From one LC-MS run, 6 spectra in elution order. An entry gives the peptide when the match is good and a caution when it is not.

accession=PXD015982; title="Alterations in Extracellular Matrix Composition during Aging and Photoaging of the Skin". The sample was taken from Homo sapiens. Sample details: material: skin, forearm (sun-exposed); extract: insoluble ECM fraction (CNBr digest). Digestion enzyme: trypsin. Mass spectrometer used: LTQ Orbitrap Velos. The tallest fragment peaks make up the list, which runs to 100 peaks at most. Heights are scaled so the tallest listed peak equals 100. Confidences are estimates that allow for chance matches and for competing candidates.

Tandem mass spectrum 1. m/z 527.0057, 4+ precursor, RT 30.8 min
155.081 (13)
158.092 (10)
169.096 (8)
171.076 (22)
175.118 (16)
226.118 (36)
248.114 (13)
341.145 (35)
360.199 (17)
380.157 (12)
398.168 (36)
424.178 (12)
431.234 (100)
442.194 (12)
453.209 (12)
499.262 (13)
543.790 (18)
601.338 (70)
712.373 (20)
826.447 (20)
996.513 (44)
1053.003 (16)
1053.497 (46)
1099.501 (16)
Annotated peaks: y(1) +R at 175.118, y(3) +GQ at 360.199, y(4) +A at 431.234, y(6) +GI at 601.338, y(8) +PQ at 826.447, y(10) +P(ox)G at 996.513, y(1)-NH3 at 158.092, y(7)-NH3 at 712.373, p^2+ at 1053.003, GP internal at 155.081, PA internal at 169.096, P(ox)G internal at 171.076, PQ internal at 226.118, ADGP internal at 341.145, P(ox)GPQG internal at 453.209
Potential peptides:
1) GSP(ox)GADGPAGAPGTP(ox)GPQGIAGQR: 0.15
2) GSPGADGPAGAP(ox)GTP(ox)GPQGIAGQR: 0.15
3) anything else: 0.70
Same sequence; the site is what is uncertain.

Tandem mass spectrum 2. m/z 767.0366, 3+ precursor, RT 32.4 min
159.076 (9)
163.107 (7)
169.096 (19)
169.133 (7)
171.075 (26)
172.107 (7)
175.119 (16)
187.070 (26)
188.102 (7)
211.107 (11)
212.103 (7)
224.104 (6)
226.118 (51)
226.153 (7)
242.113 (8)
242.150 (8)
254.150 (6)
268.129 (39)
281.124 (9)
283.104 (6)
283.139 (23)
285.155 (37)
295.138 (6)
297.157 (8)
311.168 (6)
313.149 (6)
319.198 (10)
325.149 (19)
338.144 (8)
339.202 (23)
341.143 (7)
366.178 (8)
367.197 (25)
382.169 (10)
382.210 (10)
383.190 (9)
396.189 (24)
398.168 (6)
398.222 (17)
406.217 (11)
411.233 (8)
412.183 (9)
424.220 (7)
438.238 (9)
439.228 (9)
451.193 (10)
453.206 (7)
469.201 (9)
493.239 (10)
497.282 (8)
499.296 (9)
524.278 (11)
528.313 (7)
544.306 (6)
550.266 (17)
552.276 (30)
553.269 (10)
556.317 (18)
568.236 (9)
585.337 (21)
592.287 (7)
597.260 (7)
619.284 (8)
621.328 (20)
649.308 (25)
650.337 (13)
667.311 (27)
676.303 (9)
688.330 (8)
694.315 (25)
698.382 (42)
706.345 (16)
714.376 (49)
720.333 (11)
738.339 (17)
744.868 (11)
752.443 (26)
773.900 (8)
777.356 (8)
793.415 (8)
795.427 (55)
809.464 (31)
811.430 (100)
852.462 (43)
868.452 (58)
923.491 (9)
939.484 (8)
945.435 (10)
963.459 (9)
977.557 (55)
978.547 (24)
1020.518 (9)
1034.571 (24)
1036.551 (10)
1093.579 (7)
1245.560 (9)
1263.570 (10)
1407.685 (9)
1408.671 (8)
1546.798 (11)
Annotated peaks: y(5) at 528.313, y(6) +G at 585.337, y(7) +P(ox) at 698.382, y(8) +P(ox) at 811.430, y(8)^2+ at 406.217, y(9) +G at 868.452, y(10) +A at 939.484, y(11) +P at 1036.551, y(12) +G at 1093.579, y(16) at 1407.685, b(2) +GE at 187.070, b(5) +GGP at 398.168, b(7) +P(ox)G at 568.236, b(8) +V at 667.311, b(9) +A at 738.339, b(16) at 1263.570, b(4)-H2O at 283.104, b(9)-H2O at 720.333, b(10)-H2O at 777.356, b(16)-H2O at 1245.560, a(2) at 159.076, GGP internal at 212.103, SGP-H2O internal at 224.104, AGP internal at 226.118, SGP internal at 242.113, GPP(ox) internal at 268.129, GPQ internal at 283.139, QGV internal at 285.155, SGPA internal at 313.149, GGPP(ox) internal at 325.149, EGGP internal at 341.143, PP(ox)GV internal at 367.197, PQGV internal at 382.210, P(ox)GPQ internal at 396.189, PP(ox)GGS internal at 412.183, PP(ox)GVA internal at 438.238, P(ox)GPQG internal at 453.206, PP(ox)GGSG internal at 469.201, P(ox)GPQGV internal at 552.276
Potential peptides:
1) GEGGPP(ox)GVAGPP(ox)GGSGPAGP(ox)P(ox)GPQGVK: 0.65
2) anything else: 0.35

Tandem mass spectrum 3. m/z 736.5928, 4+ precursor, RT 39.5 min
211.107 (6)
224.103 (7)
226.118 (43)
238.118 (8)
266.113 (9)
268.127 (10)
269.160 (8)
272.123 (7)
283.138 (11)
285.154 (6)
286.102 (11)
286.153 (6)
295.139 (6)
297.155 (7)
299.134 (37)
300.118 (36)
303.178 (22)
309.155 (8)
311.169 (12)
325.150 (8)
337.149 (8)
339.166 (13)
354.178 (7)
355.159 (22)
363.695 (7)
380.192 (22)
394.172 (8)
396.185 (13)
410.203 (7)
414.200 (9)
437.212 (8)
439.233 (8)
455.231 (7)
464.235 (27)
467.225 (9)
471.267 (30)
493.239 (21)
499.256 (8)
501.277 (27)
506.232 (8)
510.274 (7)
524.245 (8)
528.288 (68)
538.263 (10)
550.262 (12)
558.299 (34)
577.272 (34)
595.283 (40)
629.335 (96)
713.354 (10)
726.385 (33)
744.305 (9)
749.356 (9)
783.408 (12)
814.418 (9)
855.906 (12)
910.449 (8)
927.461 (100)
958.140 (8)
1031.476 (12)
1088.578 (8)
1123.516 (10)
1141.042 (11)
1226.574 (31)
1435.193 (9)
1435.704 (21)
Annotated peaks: y(3) +GAR at 303.178, y(5) +PA at 471.267, y(6) +G at 528.288, y(7) +T at 629.335, y(9) +GQ at 814.418, y(10) +P(ox) at 927.461, y(10)^2+ at 464.235, y(13) +P(ox)GE at 1226.574, b(3) +GPP(ox) at 268.127, b(4) +G at 325.150, b(5) +A at 396.185, b(6) +A at 467.225, b(7) +G at 524.245, b(8) +A at 595.283, b(10) +PG at 749.356, y(3)-NH3 at 286.153, y(10)-H2O^2+ at 455.231, b(7)-H2O at 506.232, b(8)-H2O at 577.272, a(4) at 297.155, PP(ox) internal at 211.107, PQ internal at 226.118, GPQ internal at 283.138, P(ox)GQ internal at 299.134, GEP(ox) internal at 300.118, PP(ox)GA internal at 339.166, QGPA internal at 354.178, PAGE internal at 355.159, PGPQ internal at 380.192, PP(ox)GAA internal at 410.203, PGPQG internal at 437.212
Potential peptides:
1) GPP(ox)GAAGAPGPQGFQGPAGEP(ox)GEP(ox)GQTGPAGAR: 0.35
2) anything else: 0.65

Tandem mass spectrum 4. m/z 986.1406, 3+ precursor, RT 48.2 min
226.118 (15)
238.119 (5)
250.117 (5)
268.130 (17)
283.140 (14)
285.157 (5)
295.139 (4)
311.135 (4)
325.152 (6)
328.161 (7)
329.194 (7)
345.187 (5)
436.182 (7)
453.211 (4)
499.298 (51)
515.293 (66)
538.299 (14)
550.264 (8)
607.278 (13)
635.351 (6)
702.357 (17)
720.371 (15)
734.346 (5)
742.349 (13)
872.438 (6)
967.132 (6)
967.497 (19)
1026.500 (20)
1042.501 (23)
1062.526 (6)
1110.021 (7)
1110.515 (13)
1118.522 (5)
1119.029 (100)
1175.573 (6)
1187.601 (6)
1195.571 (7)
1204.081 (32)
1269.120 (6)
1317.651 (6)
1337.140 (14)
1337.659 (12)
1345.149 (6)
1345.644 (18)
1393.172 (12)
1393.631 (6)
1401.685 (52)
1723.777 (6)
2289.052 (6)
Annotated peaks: y(3) +P(ox)GR at 345.187, y(5) +GL at 515.293, y(11) at 1042.501, y(15)^2+ at 742.349, y(24)^2+ at 1119.029, y(25)^2+ +L at 1175.573, y(26)^2+ +G at 1204.081, y(29)^2+ +GPQ at 1345.149, y(30)^2+ +P(ox) at 1401.685, y(31)^3+ +P at 967.132, b(3) +GPP(ox) at 268.130, b(4) +G at 325.152, b(6) +PQ at 550.264, b(7) +G at 607.278, b(8) +L at 720.371, y(3)-NH3 at 328.161, y(18)-NH3 at 1723.777, y(24)-H2O^2+ at 1110.021, y(24)-NH3^2+ at 1110.515, y(26)-NH3^2+ at 1195.571, y(30)-NH3^2+ at 1393.172, b(3)-H2O at 250.117, b(8)-H2O at 702.357, PQ internal at 226.118, GPQ internal at 283.140, P(ox)GPQG internal at 453.211, y(29)^2+ iso1 at 1345.644
Potential peptides:
1) GPP(ox)GPQGLPGLAGTAGEP(ox)GRDGNPGSDGLP(ox)GR: 0.25
2) GPP(ox)GPQGLP(ox)GLAGTAGEPGRDGNPGSDGLP(ox)GR: 0.05
3) anything else: 0.70
Same sequence; the site is what is uncertain.

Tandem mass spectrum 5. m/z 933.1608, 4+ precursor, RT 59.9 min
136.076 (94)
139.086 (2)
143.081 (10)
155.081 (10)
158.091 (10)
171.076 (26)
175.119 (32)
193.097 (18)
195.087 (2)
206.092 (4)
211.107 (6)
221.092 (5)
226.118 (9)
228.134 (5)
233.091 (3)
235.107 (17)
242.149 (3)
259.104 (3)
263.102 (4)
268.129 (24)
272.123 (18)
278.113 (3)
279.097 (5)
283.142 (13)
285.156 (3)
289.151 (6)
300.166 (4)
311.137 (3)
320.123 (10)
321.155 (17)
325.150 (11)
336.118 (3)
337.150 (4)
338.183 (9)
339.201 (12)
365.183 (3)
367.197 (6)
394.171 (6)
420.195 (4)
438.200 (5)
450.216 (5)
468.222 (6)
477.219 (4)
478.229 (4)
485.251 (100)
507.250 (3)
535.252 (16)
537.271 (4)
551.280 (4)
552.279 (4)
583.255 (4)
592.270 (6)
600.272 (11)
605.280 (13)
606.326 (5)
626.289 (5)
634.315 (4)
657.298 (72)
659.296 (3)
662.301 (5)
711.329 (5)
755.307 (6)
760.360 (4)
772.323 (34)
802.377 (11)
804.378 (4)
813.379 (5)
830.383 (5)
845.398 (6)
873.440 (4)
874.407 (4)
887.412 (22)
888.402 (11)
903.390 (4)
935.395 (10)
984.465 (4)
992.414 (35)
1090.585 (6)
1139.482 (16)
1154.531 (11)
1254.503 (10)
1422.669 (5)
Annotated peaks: y(1) +R at 175.119, y(2) +Y at 338.183, y(3) +F at 485.251, y(4) +D at 600.272, y(5) +G at 657.298, y(6) +D at 772.323, y(7) +Y at 935.395, y(8) +G at 992.414, y(9) +F at 1139.482, y(10) +D at 1254.503, b(2) +GP at 155.081, b(3) +Q at 283.142, b(5) +GH at 477.219, b(6) +Q at 605.280, b(7) +G at 662.301, b(9) +PA at 830.383, b(10) +G at 887.412, b(11) +P at 984.465, b(13) +P(ox)G at 1154.531, b(14)^2+ +P at 626.289, b(16)^2+ +P(ox)G at 711.329, y(1)-NH3 at 158.091, y(2)-NH3 at 321.155, y(3)-NH3 at 468.222, y(4)-NH3 at 583.255, y(6)-NH3 at 755.307, P(ox)G-CO internal at 143.081, P(ox)G internal at 171.076, GY-CO internal at 193.097, GH internal at 195.087, PP(ox) internal at 211.107, GY internal at 221.092, PQ internal at 226.118, DF-CO internal at 235.107, SGGG internal at 259.104, DF internal at 263.102, GPP(ox) internal at 268.129, GGY internal at 278.113, YD internal at 279.097, FY internal at 311.137, DFG internal at 320.123, GPP(ox)G internal at 325.150, GYD internal at 336.118, PP(ox)GP internal at 365.183, PP(ox)GV internal at 367.197, P(ox)GPP(ox)G internal at 438.200, PP(ox)GPP(ox) internal at 478.229, PP(ox)GPP(ox)G internal at 535.252, imm Y at 136.076
Potential peptides:
1) GPQGHQGPAGPP(ox)GPP(ox)GPP(ox)GPP(ox)GVSGGGYDFGYDGDFYR: 0.60
2) anything else: 0.40

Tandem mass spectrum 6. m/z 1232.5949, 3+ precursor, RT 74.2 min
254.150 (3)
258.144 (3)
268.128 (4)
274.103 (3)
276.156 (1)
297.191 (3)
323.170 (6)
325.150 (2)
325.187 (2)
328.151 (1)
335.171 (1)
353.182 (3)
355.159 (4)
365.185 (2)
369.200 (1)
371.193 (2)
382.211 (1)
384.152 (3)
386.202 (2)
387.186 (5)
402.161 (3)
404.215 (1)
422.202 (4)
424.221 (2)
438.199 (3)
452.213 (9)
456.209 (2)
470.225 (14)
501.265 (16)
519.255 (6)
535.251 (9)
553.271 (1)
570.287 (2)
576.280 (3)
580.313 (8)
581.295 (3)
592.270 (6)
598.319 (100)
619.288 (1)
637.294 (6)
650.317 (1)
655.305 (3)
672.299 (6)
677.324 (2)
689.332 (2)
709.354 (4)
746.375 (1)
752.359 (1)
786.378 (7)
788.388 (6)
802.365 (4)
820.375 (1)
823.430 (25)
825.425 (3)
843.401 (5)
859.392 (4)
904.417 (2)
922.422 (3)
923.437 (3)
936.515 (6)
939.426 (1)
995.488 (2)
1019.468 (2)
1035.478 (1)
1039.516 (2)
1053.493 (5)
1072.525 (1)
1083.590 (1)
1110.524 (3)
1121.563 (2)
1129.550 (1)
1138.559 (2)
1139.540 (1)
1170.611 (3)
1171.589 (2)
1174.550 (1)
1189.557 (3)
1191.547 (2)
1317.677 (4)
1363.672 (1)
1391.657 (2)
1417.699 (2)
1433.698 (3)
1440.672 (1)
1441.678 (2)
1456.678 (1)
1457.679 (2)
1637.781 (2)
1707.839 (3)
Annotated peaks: y(2) +EK at 276.156, y(3) +Q at 404.215, y(4) +P at 501.265, y(5) +P at 598.319, y(7) +PQ at 823.430, y(8) +L at 936.515, y(9) +F at 1083.590, y(10) +S at 1170.611, y(11) +F at 1317.677, y(15) at 1707.839, b(3) +TGD at 274.103, b(5) +AG at 402.161, b(8) +PVG at 655.305, b(9) +P at 752.359, b(11) +P(ox)G at 922.422, b(12) +P at 1019.468, b(14) +P(ox)G at 1189.557, b(17) +PPG at 1440.672, y(2)-H2O at 258.144, y(3)-H2O at 386.202, y(3)-NH3 at 387.186, y(5)-H2O at 580.313, y(5)-NH3 at 581.295, y(6)-NH3 at 709.354, b(5)-H2O at 384.152, b(8)-H2O at 637.294, b(11)-H2O at 904.417, GPV internal at 254.150, GPP(ox) internal at 268.128, PQP internal at 323.170, GPP(ox)G internal at 325.150, AGPV internal at 325.187, PPSA internal at 353.182, PQE internal at 355.159, PP(ox)GP internal at 365.185, P(ox)GPPG internal at 422.202, P(ox)GPP(ox)G internal at 438.199, PPQE internal at 452.213, PP(ox)GPPG internal at 519.255, PP(ox)GPP(ox)G internal at 535.251, PQPPQE internal at 677.324
Potential peptides:
1) TGDAGPVGPP(ox)GPP(ox)GPPGPP(ox)GPPSAGFDFSFLPQPPQEK: 0.20
2) TGDAGPVGPP(ox)GPP(ox)GPP(ox)GPPGPPSAGFDFSFLPQPPQEK: 0.10
3) anything else: 0.70
Same sequence; the site is what is uncertain.